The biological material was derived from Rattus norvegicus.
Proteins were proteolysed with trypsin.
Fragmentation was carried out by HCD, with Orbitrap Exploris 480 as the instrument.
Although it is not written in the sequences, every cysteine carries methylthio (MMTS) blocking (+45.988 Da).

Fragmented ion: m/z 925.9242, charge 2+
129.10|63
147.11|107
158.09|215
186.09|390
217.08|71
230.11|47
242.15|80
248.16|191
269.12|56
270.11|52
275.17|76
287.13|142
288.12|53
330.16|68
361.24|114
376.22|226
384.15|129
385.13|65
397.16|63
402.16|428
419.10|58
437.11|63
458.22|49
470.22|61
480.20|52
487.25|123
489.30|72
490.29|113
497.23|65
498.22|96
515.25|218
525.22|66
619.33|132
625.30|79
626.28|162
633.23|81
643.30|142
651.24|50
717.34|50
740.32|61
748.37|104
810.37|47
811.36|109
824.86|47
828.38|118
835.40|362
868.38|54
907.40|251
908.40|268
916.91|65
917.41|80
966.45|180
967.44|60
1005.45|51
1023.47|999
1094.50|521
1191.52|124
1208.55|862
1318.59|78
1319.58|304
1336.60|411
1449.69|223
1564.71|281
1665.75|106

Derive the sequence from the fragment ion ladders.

The 2+ precursor at m/z 925.9242 corresponds to a neutral mass of 1849.834 Da.

y series | from C-terminus | start H2O + H+ (19.018):
y1 147.11: +128.09 = K
y2 248.16: +101.05 = T
y3 361.24: +113.08 = L/I
y4 490.29: +129.05 = E
y5 619.33: +129.04 = E
y6 748.37: +129.04 = E
y7 835.40: +87.03 = S
y8 966.45: +131.05 = M
y9 1023.47: +57.02 = G
y10 1094.50: +71.03 = A
y11 1208.55: +114.05 = N
y12 1336.60: +128.05 = Q
y13 1449.69: +113.09 = L/I
y14 1564.71: +115.02 = D
y15 1665.75: +101.04 = T
Gap between the last y ion and the whole peptide (MH+): 185.09 = a gap that fits A + N, or G + Q (order open)

Beginning at a proton (1.007), read the b ions from the N-terminus:
b2 186.09: +185.08 = a gap that fits A + N, or G + Q (order open)
b3 287.13: +101.04 = T
b4 402.16: +115.03 = D
b5 515.25: +113.09 = L/I
b6 643.30: +128.05 = Q
b8 828.38: +185.08 = a gap that fits A + N, or G + Q (order open)

Reading, N- to C-terminus: {185.08}TDLQNAGMSEEELTK (unresolved stretches are given as masses). L is written for L/I.

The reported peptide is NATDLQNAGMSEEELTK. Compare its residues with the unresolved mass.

- NA: calculated 185.080, observed 185.08
Total: 1849.836 Da calculated, 1849.834 Da from the precursor.

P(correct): 0.99
Fragment assignments:
147.11 → y1 +K
248.16 → y2 +T
361.24 → y3 +L
490.29 → y4 +E
619.33 → y5 +E
748.37 → y6 +E
835.40 → y7 +S
966.45 → y8 +M
1023.47 → y9 +G
1094.50 → y10 +A
1208.55 → y11 +N
1336.60 → y12 +Q
1449.69 → y13 +L
1564.71 → y14 +D
1665.75 → y15 +T
186.09 → b2 +NA
287.13 → b3 +T
402.16 → b4 +D
515.25 → b5 +L
643.30 → b6 +Q
828.38 → b8 +NA
129.10 → y1-H2O
1005.45 → y9-H2O
1191.52 → y11-NH3
1318.59 → y12-H2O
1319.58 → y12-NH3
269.12 → b3-H2O
270.11 → b3-NH3
384.15 → b4-H2O
385.13 → b4-NH3
497.23 → b5-H2O
498.22 → b5-NH3
625.30 → b6-H2O
626.28 → b6-NH3
740.32 → b7-NH3
810.37 → b8-H2O
811.36 → b8-NH3
868.38 → b9-NH3
158.09 → a2
487.25 → a5
916.91 → prec-H2O^2
917.41 → prec-NH3^2
217.08 → int. TD
242.15 → int. LQ
288.12 → int. ATD
330.16 → int. TDL
458.22 → int. TDLQ